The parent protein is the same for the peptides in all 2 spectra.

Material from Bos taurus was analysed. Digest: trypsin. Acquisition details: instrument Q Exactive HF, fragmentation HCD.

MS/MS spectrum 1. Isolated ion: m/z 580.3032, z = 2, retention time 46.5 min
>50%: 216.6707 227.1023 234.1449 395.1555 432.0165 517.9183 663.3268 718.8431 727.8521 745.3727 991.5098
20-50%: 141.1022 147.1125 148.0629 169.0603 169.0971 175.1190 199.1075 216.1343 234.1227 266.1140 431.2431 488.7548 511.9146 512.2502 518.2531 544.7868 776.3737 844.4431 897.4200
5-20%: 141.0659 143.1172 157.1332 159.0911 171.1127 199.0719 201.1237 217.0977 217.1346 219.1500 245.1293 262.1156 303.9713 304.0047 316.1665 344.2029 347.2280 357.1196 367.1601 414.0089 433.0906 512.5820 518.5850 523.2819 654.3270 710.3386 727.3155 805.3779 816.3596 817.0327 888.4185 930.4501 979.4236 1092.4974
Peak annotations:
745.3727: y7
991.5098: y9
844.4431: y8
147.1125: y1
544.7868: y10²⁺
141.1022: a2
169.0971: b2
316.1665: b3
Candidates: {"APFVSEEVGPK": 0.99}

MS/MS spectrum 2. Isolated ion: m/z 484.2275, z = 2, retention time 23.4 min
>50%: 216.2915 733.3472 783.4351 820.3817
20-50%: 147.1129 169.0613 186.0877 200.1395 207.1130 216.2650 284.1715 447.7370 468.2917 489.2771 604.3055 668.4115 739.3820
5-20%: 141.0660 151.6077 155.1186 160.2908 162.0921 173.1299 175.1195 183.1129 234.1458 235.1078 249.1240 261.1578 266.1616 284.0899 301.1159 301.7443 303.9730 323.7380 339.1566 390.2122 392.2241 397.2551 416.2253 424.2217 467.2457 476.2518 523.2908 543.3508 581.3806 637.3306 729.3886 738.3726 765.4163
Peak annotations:
820.3817: y7
733.3472: y6
604.3055: y5
207.1130: a2
489.2771: y4
175.1195: y1
235.1078: b2
390.2122: y3
Candidates: {"FSEDVSQR": 0.99}

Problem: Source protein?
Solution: MAP kinase-activating death domain protein (MADD, A0AAA9S059).